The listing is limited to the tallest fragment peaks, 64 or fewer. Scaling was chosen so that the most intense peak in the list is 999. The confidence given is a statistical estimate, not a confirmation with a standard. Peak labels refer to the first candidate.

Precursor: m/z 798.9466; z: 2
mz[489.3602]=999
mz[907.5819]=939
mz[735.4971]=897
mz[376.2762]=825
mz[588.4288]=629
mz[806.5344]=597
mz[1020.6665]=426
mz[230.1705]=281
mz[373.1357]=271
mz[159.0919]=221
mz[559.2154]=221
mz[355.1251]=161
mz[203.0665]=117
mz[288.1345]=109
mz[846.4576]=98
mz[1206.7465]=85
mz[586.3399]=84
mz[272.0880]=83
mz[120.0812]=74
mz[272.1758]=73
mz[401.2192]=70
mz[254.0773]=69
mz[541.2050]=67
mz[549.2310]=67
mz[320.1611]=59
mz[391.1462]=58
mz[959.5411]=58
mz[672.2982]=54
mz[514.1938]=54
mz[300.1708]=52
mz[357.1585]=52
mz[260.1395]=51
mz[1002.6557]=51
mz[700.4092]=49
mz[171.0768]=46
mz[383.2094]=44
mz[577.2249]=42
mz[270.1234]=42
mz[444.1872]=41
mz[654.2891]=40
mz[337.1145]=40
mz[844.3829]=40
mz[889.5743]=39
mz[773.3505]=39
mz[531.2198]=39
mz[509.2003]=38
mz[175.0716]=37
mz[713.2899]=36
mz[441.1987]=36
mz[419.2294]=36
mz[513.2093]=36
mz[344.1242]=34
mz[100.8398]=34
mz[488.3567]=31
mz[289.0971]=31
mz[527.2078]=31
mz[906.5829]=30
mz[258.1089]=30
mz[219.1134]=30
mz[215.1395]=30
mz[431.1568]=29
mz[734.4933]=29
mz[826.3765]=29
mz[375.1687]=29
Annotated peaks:
  376.28 y1+
  489.36 y2+
  588.43 y3+
  735.50 y4+
  806.53 y5+
  907.58 y6+
  1020.67 y7+
  1206.75 y8+
  203.07 b2+
  391.15 b4+
  577.22 b5+
  889.57 y6-H2O+
  1002.66 y7-H2O+
  272.09 b3-H2O+
  373.14 b4-H2O+
  559.22 b5-H2O+
  672.30 b6-H2O+
  773.35 b7-H2O+
  844.38 b8-H2O+
  175.07 a2+
  549.23 a5+
  215.14 internal LT
  219.11 internal AF
  260.14 internal TW-CO
  270.12 internal TW-H2O
  272.18 internal WL-CO
  288.13 internal TW
  300.17 internal WL
  320.16 internal TAF
  357.16 internal STW-H2O
  375.17 internal STW
  383.21 internal TWL-H2O
  401.22 internal TWL
  419.23 internal TAFV
  120.08 Imm-F
  159.09 Imm-W
  230.17 cleaved tag
Top hit: DSSTWLTAFVLK(+229.16)
Probability: 99%
Modified residues: a TMT 6/10/11-plex tag on K12
Theoretical neutral mass: 1595.8762 Da
Matched intensity: 86%
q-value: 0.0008
Measured neutral mass: 1595.879 Da
Residues whose order the peaks leave open: D1-S2, S3-T4

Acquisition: Species: Mus musculus. Plasma from pre-diabetic NOD mice (a type 1 diabetes model) was profiled as whole depleted plasma and as plasma-derived extracellular vesicle fractions. The aim was to test whether parallel analysis increases proteome depth and helps find tissue-enriched proteins. The sample: strain: NOD; fraction: HiRIEF fraction 02. Peptides were generated by digestion with trypsin. Acquisition details: instrument Q Exactive HF, fragmentation HCD.